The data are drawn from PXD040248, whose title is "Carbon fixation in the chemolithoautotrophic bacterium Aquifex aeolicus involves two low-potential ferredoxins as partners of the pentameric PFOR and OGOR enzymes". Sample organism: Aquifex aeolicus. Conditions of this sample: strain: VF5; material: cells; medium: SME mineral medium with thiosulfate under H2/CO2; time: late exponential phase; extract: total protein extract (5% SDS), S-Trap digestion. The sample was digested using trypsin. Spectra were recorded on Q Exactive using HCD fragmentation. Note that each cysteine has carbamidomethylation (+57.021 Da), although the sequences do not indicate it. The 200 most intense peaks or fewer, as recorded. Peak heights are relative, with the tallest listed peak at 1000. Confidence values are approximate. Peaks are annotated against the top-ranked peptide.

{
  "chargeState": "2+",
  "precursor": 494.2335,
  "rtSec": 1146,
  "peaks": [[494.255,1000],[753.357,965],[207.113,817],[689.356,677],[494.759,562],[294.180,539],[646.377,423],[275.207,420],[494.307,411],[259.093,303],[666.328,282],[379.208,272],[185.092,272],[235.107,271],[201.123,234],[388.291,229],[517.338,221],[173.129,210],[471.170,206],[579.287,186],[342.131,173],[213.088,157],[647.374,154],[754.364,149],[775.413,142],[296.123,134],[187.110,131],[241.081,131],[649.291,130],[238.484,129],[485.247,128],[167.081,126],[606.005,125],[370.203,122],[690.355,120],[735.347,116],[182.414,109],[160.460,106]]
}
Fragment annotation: y5 = 579.287; y6 = 666.328; y7 = 753.357; b2 = 235.107; y6-NH3 = 649.291; y7-CH4SO = 689.356; y7-H2O = 735.347; a2 = 207.113; y7-CH4SO+i = 690.355; y7+i = 754.364
Likeliest peptide: AYSSGTM[Oxidation]VR, 90%
Molecular formula: C40H66N12O15S | Calculated monoisotopic mass: 986.4491 Da | Mass error: +3.4 ppm | Explained intensity: 34% | Backbone bonds with an ion: 3 of 8 | Taxon: Aquifex aeolicus | Observed mass: 986.452 Da | Stretches of unproven order: A1-Y2, G5-R9